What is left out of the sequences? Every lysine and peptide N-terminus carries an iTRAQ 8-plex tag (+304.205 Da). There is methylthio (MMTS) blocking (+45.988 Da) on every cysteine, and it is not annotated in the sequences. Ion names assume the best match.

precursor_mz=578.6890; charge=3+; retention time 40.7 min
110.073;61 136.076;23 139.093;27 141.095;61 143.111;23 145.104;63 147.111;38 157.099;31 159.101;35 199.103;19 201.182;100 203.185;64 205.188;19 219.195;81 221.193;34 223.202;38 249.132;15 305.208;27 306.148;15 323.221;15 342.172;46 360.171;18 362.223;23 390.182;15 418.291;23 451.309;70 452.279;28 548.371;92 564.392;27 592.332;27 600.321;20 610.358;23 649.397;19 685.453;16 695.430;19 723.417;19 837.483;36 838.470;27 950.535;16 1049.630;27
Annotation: 548.371 y2+, 110.073 imm(H), 837.483 b5+, 452.279 b1+, 592.332 b3-H2O+, 1049.630 b7+, 610.358 b3+
Best match: FGTINIVHPK
Confidence in the match: very high, 99%
Modified residues: only the fixed ones
Theoretical neutral mass: 1733.0449 Da
Precursor mass error: +0.1 ppm
Intensity explained: 21%
Bond coverage: 5 of 9
Species: Homo sapiens
Residues whose order the peaks leave open: G2-T3, I4-N5, I6-V7, P9-K10

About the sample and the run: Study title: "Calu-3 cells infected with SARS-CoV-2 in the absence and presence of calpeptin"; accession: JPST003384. The sample was sourced from Homo sapiens. Conditions of this sample: strain: Calu-3; material: cells. Digest: trypsin. What were the spectra measured on? TripleTOF 5600.